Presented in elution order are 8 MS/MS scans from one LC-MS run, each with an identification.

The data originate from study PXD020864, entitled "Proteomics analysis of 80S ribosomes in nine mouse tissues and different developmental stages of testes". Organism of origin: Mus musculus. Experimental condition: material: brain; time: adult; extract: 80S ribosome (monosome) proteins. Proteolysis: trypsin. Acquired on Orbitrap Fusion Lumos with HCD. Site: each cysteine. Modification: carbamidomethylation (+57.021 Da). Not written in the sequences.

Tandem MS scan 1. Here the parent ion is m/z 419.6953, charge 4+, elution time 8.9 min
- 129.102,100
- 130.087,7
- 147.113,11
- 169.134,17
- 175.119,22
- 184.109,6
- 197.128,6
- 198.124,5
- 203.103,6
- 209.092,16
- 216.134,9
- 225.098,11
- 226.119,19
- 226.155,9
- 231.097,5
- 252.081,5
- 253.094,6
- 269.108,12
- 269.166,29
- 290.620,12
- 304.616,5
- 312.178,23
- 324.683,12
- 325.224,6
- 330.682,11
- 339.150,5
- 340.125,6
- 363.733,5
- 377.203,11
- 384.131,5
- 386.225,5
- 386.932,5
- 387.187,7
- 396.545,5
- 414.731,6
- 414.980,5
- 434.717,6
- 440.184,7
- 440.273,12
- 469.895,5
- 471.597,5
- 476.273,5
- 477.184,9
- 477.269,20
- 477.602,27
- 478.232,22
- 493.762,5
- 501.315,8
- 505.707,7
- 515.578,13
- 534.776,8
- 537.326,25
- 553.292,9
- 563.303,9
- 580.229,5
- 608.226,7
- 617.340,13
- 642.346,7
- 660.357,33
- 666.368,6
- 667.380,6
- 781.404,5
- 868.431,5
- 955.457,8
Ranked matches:
1. MHDSHLSSDEPKHR (99%)
PTMs: none | Error: -0.7 ppm | Share of listed intensity explained: 35% | Source protein: Excitatory amino acid transporter 2 (Slc1a2, P43006) | Taxon: Mus musculus | Precursor neutral mass: 1674.752 Da
Interpreted peaks: 175.119 [y1], 269.108 [b2], 269.166 [y4^2+], 304.616 [b5^2+], 312.178 [y2], 324.683 [y5-H2O^2+], 340.125 [int(HDS)], 384.131 [b3], 434.717 [y7^2+], 440.273 [y3], 469.895 [y12^3+], 477.184 [int(HDSH)], 478.232 [y8^2+], 505.707 [b9^2+], 515.578 [y13^3+], 534.776 [y9^2+], 537.326 [y4], 580.229 [a5], 608.226 [b5], 666.368 [y5], 781.404 [y6], 868.431 [y7], 955.457 [y8]
Likely co-fragmented peptide: DKPVKTESKPSVTEK/4 at m/z 418.98, with 147.113 [y1], 377.203 [y3], 476.273 [y4], 563.303 [y5], 660.357 [y6]

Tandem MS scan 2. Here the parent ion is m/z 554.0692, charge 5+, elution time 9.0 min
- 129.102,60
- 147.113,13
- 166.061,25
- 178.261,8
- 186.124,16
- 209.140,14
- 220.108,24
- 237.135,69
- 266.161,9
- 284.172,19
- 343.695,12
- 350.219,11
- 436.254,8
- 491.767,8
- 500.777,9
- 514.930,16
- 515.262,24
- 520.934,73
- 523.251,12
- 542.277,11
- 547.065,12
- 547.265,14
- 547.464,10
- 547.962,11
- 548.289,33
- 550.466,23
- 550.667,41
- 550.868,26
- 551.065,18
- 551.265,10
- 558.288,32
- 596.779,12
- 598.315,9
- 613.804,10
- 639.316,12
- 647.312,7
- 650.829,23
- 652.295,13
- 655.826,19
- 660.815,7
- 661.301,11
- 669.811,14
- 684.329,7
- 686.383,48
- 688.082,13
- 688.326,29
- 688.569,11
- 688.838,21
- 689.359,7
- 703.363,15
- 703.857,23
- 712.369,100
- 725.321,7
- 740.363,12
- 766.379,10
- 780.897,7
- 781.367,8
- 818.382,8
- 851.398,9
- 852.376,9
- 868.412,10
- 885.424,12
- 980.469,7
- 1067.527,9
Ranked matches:
1. QGKPEEEAKPDEQGQDEGKPEKQGK (90%)
PTMs: none | Error: -0.3 ppm | Share of listed intensity explained: 40% | Precursor neutral mass: 2765.310 Da
Interpreted peaks: 129.102 [y1-H2O], 147.113 [y1], 186.124 [y2-H2O], 343.695 [y6^2+], 436.254 [y8^2+], 491.767 [y9-H2O^2+], 500.777 [y9^2+], 523.251 [b5-NH3], 550.466 [precursor-H2O^5+], 550.667 [precursor-NH3^5+], 550.868 [precursor-NH3^5+ M+1], 551.065 [precursor-NH3^5+ M+2], 551.265 [b15^3+], 558.288 [y10^2+], 596.779 [b11-NH3^2+], 613.804 [y11-NH3^2+], 650.829 [y12^2+], 652.295 [b6-NH3], 660.815 [b12-H2O^2+], 661.301 [b12-NH3^2+], 669.811 [b12^2+], 686.383 [y6], 725.321 [b13-NH3^2+], 818.382 [y22^3+], 851.398 [b8-H2O], 852.376 [b8-NH3], 885.424 [y16^2+], 980.469 [b9-NH3]

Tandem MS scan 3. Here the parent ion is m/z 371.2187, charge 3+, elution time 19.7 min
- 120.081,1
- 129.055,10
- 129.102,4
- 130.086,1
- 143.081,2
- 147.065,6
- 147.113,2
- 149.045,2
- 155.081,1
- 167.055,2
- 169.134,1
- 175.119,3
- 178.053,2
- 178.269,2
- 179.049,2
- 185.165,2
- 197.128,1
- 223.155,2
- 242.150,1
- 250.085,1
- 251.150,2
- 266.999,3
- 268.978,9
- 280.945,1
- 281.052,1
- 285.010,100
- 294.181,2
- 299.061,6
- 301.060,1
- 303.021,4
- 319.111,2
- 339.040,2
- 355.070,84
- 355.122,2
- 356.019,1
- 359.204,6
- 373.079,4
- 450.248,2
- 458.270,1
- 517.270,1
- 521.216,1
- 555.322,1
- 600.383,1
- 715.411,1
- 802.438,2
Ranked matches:
1. LVPSDKLSPR (90%)
PTMs: none | Error: -4.9 ppm | Share of listed intensity explained: 6% | Source protein: Centrosomal protein of 170 kDa (Cep170, Q6A065) | Taxon: Mus musculus | Precursor neutral mass: 1110.634 Da
Interpreted peaks: 175.119 [y1], 185.165 [a2], 359.204 [y3], 450.248 [y8^2+], 600.383 [y5], 715.411 [y6], 802.438 [y7]

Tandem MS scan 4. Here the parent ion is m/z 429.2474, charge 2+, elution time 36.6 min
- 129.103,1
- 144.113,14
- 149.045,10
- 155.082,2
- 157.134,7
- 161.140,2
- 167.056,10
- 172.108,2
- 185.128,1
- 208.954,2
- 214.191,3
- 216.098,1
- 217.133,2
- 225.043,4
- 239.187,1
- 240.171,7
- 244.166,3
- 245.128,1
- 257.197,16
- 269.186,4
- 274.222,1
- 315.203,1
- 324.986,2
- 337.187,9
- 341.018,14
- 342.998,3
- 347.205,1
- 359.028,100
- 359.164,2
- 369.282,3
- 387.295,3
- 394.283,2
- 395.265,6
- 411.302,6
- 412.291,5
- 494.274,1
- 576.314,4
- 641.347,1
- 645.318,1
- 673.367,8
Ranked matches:
1. ALPFNAPK (90%)
PTMs: none | Error: -0.5 ppm | Share of listed intensity explained: 13% | Source protein: Coiled-coil domain-containing protein 124 (Ccdc124, Q9D8X2) | Taxon: Mus musculus | Precursor neutral mass: 856.480 Da
Interpreted peaks: 129.103 [y1-H2O], 157.134 [a2], 185.128 [b2], 244.166 [y2], 315.203 [y3], 337.187 [y6^2+], 576.314 [y5], 673.367 [y6]

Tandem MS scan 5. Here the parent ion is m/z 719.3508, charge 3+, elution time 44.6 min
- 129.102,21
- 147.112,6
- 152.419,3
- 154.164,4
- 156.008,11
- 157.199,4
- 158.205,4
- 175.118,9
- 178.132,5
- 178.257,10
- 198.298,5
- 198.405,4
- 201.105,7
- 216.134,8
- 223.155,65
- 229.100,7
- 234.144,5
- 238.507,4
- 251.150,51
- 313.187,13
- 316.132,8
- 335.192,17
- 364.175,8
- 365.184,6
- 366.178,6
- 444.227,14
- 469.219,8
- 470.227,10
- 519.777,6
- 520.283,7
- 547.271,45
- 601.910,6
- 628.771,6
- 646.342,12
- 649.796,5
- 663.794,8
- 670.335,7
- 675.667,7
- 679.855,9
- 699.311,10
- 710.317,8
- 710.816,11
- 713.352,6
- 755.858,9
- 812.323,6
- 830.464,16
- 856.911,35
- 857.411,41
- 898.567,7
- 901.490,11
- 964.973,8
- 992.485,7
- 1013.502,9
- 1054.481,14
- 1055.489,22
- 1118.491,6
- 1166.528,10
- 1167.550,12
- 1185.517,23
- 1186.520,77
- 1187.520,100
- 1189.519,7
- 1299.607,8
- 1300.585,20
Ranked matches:
1. MPSKPGEDFEHAALVPDTSK (99%)
PTMs: none | Error: +2.3 ppm | Share of listed intensity explained: 37% | Source protein: Microtubule-associated protein 2 (Map2, P20357) | Taxon: Mus musculus | Precursor neutral mass: 2155.031 Da
Interpreted peaks: 129.102 [y1-H2O], 147.112 [y1], 201.105 [a2], 216.134 [y2-H2O], 229.100 [b2], 234.144 [y2], 313.187 [int(PSK)], 316.132 [b3], 335.192 [y3], 364.175 [b7^2+], 444.227 [b4], 519.777 [y10^2+], 520.283 [y10^2+ M+1], 547.271 [y5], 646.342 [y6], 663.794 [b12^2+], 675.667 [y19^3+], 699.311 [b13^2+], 710.317 [b7-NH3], 713.352 [precursor-H2O^3+], 755.858 [b14^2+], 830.464 [y8], 856.911 [y16^2+], 857.411 [y16^2+ M+1], 901.490 [y9], 1118.491 [b10]

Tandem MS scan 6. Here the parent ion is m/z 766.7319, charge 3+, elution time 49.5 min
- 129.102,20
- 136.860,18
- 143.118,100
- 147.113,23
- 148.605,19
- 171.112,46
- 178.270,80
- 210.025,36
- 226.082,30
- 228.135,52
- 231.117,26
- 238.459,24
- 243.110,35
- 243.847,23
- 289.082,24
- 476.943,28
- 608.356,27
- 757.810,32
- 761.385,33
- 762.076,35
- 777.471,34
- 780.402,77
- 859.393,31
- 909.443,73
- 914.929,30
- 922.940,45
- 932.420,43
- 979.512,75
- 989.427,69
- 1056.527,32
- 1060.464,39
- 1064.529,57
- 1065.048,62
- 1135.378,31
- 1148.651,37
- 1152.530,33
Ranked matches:
1. AVGLISHVLEQNQEGDAAYRK (90%)
PTMs: none | Error: -1.1 ppm | Share of listed intensity explained: 37% | Source protein: Methylglutaconyl-CoA hydratase, mitochondrial (Auh, Q9JLZ3) | Taxon: Mus musculus | Precursor neutral mass: 2297.174 Da
Interpreted peaks: 129.102 [y1-H2O], 143.118 [a2], 147.113 [y1], 171.112 [b2], 228.135 [b3], 608.356 [y5], 777.471 [b8], 780.402 [y7], 909.443 [y8], 922.940 [y16^2+], 1064.529 [y19^2+]

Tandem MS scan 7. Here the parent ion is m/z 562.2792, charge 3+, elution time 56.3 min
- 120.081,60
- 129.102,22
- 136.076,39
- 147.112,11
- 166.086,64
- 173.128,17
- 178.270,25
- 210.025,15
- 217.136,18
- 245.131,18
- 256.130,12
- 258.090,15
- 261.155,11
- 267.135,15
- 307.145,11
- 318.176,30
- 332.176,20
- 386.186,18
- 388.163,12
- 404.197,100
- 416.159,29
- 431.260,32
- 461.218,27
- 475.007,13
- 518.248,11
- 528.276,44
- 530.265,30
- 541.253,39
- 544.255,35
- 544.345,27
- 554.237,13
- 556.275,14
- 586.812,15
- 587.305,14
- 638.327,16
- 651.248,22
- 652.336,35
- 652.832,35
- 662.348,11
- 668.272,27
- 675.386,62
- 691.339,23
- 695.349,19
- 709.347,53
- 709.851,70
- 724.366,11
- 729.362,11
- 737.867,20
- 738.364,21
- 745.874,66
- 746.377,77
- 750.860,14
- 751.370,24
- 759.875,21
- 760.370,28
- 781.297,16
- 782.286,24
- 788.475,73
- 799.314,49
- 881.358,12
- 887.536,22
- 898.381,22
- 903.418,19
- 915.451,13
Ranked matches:
1. [-17.0265]-QHSNSNM[+15.9949]VIMLIGNK (90%)
PTMs: cyclisation to pyroglutamate on the N-terminus and oxidation on M7 | Error: +5.0 ppm | Share of listed intensity explained: 18% | Source protein: Ras-related protein Rab-2A (Rab2a, P53994) | Taxon: Mus musculus | Precursor neutral mass: 1683.816 Da
Interpreted peaks: 129.102 [y1-H2O], 147.112 [y1], 261.155 [y2], 318.176 [y3], 431.260 [y4], 544.345 [y5], 556.275 [precursor-H2O^3+], 651.248 [b6], 675.386 [y6], 788.475 [y7], 887.536 [y8]

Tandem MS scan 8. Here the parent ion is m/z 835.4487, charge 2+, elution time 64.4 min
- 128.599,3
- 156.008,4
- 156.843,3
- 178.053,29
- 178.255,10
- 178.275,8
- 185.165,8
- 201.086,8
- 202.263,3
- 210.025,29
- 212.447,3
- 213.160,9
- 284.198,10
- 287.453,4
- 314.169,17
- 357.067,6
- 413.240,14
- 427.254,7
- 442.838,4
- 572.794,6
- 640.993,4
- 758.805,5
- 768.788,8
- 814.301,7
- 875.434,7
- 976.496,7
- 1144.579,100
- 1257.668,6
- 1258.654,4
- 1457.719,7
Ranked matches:
1. VLAELPATELVQACR (90%)
PTMs: only the fixed ones | Error: -2.4 ppm | Share of listed intensity explained: 52% | Source protein: F-box only protein 2 (Fbxo2, Q80UW2) | Taxon: Mus musculus | Precursor neutral mass: 1668.883 Da
Interpreted peaks: 185.165 [a2], 201.086 [int(AE)], 213.160 [b2], 284.198 [b3], 413.240 [b4], 427.254 [int(LAEL)], 572.794 [y10^2+], 976.496 [y8], 1144.579 [y10], 1257.668 [y11]